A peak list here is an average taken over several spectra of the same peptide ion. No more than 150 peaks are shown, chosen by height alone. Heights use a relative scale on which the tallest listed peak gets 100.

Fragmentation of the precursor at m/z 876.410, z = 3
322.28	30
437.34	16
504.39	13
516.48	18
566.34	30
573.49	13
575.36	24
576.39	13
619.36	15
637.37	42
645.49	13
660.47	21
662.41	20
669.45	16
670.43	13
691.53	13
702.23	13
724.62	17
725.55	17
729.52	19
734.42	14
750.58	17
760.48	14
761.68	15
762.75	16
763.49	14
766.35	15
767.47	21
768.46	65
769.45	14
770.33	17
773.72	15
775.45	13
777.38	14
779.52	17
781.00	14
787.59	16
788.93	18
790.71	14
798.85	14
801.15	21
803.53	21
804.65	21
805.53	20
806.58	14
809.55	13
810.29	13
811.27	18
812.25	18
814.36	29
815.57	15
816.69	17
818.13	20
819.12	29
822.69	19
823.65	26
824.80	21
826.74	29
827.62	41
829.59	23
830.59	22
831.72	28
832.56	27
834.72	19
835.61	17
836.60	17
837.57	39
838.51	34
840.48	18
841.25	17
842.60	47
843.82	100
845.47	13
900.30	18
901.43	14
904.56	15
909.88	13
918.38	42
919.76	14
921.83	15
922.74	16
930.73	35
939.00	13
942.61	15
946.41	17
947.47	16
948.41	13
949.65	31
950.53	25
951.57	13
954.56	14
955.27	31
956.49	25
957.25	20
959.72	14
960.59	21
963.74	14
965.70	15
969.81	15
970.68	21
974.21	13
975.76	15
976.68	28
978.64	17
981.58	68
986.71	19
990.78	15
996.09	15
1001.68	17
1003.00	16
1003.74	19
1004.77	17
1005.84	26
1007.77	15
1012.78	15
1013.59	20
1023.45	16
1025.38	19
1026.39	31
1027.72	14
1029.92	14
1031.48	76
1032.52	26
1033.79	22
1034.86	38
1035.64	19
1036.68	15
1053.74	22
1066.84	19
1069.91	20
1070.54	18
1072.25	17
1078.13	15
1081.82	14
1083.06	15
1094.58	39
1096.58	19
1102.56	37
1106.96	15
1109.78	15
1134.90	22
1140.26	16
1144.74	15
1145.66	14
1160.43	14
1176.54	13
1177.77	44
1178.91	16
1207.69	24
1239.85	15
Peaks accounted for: 322.28 y2 | 437.34 y3 | 566.34 y4 | 619.36 b5 or y5-18 | 637.37 y5 | 734.42 b6 | 763.49 y13^2 | 767.47 b14^2 | 768.46 y6 | 769.45 y6 13C | 918.38 b8 | 930.73 b17^2 | 981.58 y8 | 996.09 b18^2 or y18-18^2 | 1031.48 b9 or b19^2 | 1094.58 y9 | 1102.56 b10 | 1207.69 y10
Putative IDs:
  TDIC[Carbamidomethyl]EDALLAC[Carbamidomethyl]SAIINVMAEDFR - very high
Modified residues: carbamidomethylation on C4 and carbamidomethylation on C11
Chemical formula: C110H179N29O39S3
Monoisotopic mass: 2626.2077 Da
Share of listed intensity explained: 19%
Order taken from the database: T1-D6, A7-L8, L9-A10, C11-A13, N16-V17, F22-R23

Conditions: This sample is of Plasmodium falciparum origin. Note that fragmentation was by CID. Low-resolution MS/MS; allow 0.5 m/z on fragment masses.